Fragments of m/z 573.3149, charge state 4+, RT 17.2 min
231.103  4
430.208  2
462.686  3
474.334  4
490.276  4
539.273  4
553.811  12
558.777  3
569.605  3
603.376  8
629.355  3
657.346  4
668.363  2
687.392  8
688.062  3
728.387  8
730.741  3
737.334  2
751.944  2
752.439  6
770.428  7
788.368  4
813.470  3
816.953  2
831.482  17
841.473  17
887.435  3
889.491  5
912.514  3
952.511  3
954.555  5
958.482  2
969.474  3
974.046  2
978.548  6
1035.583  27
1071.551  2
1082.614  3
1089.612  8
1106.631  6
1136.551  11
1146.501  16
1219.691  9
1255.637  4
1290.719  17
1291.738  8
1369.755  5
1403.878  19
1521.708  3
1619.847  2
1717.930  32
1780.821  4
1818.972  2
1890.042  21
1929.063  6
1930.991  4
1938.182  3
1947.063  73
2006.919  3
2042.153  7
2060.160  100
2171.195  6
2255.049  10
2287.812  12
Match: TELGSGDKVLALAGFEVEKAKK
How sure: near certain, 99%
Modified residues: none | Molecular formula: C102H172N26O33 | Monoisotopic mass: 2289.2580 Da | Mass error: -12.0 ppm | Share of listed intensity explained: 59% | Cleavages seen: 13 of 21 | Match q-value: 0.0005 | From protein: Protein LZIC (Lzic, Q5PQN7) | Precursor neutral mass: 2289.230 Da | Residues whose order the peaks leave open: T1-E2, S5-K8, E16-V17, K19-K22
Fragment ions:
* 474.334 = y4
* 553.811 = y10^2
* 603.376 = y5
* 687.392 = y20^3
* 751.944 = y14^2
* 788.368 = b8
* 813.470 = y7-H2O
* 831.482 = y7
* 887.435 = b9
* 974.046 = y19^2
* 978.548 = y8
* 1035.583 = y9
* 1071.551 = b11
* 1106.631 = y10
* 1219.691 = y11
* 1290.719 = y12
* 1291.738 = y12 isotope
* 1890.042 = y18
* 1929.063 = y19-H2O
* 1947.063 = y19
* 2042.153 = y20-H2O
* 2060.160 = y20
* 2171.195 = y21-H2O

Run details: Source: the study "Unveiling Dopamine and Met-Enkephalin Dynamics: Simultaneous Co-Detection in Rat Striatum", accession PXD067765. The sample was sourced from Rattus norvegicus. Prep note: protease digestion skipped. Instrument used: timsTOF Pro 2.